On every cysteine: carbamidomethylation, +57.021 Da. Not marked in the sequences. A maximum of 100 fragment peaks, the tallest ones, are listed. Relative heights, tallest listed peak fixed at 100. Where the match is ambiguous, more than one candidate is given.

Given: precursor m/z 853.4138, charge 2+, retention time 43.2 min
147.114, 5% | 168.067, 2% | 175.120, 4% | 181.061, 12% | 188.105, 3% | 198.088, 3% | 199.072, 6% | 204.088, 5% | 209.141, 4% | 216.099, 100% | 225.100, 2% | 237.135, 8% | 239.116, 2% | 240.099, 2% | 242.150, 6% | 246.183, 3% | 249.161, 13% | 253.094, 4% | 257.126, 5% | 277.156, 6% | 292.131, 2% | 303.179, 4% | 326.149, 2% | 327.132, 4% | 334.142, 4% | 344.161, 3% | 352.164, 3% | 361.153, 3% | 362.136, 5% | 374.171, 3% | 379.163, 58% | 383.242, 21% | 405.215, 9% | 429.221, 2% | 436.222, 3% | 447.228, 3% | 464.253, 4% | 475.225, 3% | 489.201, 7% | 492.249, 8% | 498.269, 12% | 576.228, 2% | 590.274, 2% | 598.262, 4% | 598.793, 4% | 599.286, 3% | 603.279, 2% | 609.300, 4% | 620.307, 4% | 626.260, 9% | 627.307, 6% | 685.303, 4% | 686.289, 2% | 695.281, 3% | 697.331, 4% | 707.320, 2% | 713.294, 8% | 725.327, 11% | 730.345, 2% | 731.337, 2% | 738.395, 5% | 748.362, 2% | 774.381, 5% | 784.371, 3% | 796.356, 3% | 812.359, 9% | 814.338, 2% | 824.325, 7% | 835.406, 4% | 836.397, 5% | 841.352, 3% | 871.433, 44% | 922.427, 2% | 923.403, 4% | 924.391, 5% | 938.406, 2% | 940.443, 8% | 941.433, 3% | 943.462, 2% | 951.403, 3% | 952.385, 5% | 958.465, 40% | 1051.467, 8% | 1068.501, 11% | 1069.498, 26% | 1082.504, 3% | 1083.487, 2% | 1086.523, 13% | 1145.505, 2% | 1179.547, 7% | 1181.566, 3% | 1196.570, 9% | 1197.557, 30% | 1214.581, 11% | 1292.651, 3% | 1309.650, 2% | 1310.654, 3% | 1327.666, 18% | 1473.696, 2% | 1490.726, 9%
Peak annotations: {"147.114": "y1 +K", "246.183": "y2 +V", "383.242": "y3 +H", "498.269": "y4 +D", "627.307": "y5 +E", "774.381": "y6 +F", "871.433": "y7 +P", "436.222": "y7++", "958.465": "y8 +S", "1086.523": "y9 +Q", "1214.581": "y10 +Q", "1327.666": "y11 +L", "1490.726": "y12 +Y", "216.099": "b2 +SQ", "379.163": "b3 +Y", "492.249": "b4 +L", "620.307": "b5 +Q", "748.362": "b6 +Q", "835.406": "b7 +S", "609.300": "y5-H2O", "940.443": "y8-H2O", "941.433": "y8-NH3", "1068.501": "y9-H2O", "1069.498": "y9-NH3", "1196.570": "y10-H2O", "1197.557": "y10-NH3", "598.793": "y10-H2O++", "599.286": "y10-NH3++", "1309.650": "y11-H2O", "1310.654": "y11-NH3", "1473.696": "y12-NH3", "198.088": "b2-H2O", "199.072": "b2-NH3", "361.153": "b3-H2O", "362.136": "b3-NH3", "475.225": "b4-NH3", "603.279": "b5-NH3", "730.345": "b6-H2O", "731.337": "b6-NH3", "188.105": "a2", "464.253": "a4", "209.141": "internal HV-CO", "225.100": "internal DH-CO", "237.135": "internal HV", "242.150": "internal LQ", "249.161": "internal YL-CO", "253.094": "internal DH", "257.126": "internal QQ", "277.156": "internal YL", "292.131": "internal QY", "352.164": "internal DHV", "374.171": "internal PFE", "405.215": "internal QYL", "489.201": "internal PFED", "626.260": "internal PFEDH", "725.327": "internal PFEDHV"}
Call: SQYLQQSPFEDHVK
Conf.: confident, 99%
Theoretical neutral mass: 1704.8107 Da; Matched intensity: 78%; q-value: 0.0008; Peptide ends: one end was not made by the enzyme; Order taken from the database: S1-Q2

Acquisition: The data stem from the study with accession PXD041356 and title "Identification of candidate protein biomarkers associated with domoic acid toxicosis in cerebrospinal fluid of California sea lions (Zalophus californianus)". Source organism: Zalophus californianus. Recorded for this sample: material: cerebrospinal fluid; setting: stranded animals in rehabilitation, collected post-mortem. Proteins were digested with trypsin. The experiment used Orbitrap Fusion Lumos as its mass spectrometer.